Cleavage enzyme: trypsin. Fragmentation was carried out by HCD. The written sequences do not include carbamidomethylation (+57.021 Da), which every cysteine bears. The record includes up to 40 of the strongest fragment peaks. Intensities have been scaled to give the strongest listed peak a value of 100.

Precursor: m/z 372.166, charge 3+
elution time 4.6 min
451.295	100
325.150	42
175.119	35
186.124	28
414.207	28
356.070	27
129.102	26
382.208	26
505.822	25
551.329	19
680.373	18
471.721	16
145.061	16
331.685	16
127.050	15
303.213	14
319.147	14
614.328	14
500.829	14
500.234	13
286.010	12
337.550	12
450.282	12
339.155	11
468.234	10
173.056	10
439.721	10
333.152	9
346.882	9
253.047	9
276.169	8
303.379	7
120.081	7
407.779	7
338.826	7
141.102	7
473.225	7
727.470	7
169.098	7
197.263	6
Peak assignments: 175.12 is y1 | 414.21 is y6²⁺ | 382.21 is y6-CH4SO²⁺ | 551.33 is y4 | 680.37 is y5 | 471.72 is y7²⁺ | 145.06 is a2 | 331.69 is y5-H2O²⁺ | 303.21 is y2 | 500.23 is y8²⁺ | 450.28 is y3 | 468.23 is y8-CH4SO²⁺ | 173.06 is b2 | 439.72 is y7-CH4SO²⁺ | 276.17 is y4²⁺ | 120.08 is Imm-F
Peptide candidates:
* DGDM(ox)ETFKR, firm
Modifications: oxidation on M4; Formula: C45H71N13O18S; Monoisotopic mass: 1113.4761 Da; Intensity explained: 38%; Backbone bonds with an ion: 8 of 8; Neutral mass: 1113.476 Da; Order taken from the database: none